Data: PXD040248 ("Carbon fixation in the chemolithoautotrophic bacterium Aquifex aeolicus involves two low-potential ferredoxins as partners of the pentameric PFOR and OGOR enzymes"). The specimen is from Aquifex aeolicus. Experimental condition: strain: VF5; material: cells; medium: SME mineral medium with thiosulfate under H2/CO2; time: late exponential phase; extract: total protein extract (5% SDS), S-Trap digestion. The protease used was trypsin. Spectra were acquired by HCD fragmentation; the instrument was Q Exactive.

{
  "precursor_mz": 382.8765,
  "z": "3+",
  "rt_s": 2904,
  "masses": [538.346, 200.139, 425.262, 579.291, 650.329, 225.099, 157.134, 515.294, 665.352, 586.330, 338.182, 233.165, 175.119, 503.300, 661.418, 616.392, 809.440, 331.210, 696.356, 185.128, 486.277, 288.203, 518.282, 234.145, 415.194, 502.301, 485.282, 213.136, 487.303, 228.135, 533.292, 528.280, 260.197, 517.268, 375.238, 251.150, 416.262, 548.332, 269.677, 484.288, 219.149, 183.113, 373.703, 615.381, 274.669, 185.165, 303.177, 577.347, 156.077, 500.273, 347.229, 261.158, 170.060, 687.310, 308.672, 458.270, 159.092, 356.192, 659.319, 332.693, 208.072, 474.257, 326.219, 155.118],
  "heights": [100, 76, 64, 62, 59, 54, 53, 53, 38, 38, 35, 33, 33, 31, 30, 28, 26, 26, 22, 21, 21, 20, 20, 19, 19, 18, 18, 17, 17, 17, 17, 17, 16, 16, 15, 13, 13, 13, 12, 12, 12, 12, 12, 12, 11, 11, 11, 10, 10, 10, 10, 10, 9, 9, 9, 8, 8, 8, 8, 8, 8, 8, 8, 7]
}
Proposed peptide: ISHIYGELSK, 90%
Modified residues: none | Calculated monoisotopic mass: 1145.6081 Da | Mass error: -0.4 ppm | Matched intensity: 11% | Bonds covered: 6 of 9 | Organism: Aquifex aeolicus | Precursor neutral mass: 1145.608 Da
Peak identities: 234.145 y_2, 347.229 y_3, 533.292 y_5, 696.356 y_6, 809.440 y_7, 517.268 y_9++, 338.182 b_3, 183.113 b_2-H2O